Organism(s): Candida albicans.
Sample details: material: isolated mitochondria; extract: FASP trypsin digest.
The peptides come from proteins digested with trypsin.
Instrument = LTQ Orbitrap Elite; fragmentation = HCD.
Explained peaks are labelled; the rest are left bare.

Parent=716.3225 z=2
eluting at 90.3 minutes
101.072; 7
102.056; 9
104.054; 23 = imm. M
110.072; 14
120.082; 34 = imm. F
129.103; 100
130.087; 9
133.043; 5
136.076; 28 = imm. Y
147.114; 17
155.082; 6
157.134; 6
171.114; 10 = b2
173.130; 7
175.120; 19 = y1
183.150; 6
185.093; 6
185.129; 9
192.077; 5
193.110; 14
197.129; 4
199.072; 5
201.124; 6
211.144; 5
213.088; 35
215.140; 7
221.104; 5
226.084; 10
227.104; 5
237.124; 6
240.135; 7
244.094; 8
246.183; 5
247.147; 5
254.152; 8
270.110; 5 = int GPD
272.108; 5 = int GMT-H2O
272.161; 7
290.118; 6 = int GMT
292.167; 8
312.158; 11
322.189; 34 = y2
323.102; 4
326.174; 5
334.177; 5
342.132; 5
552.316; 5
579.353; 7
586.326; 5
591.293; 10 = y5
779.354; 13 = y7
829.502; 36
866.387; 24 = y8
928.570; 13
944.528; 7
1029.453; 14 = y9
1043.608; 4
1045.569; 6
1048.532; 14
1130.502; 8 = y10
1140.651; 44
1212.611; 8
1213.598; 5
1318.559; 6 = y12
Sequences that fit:
1. IGMTYSGMGPDFR - 90%
PTMs: none; Molecular formula: C62H94N16O19S2; Error: -1.3 ppm; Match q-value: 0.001; From protein: Proteasome subunit alpha type (PRE8, A0A1D8PTY6); Species: Candida albicans; Peptide ends: one end was not made by the enzyme; Order not fixed by the main ion series: G7-M8, G9-D11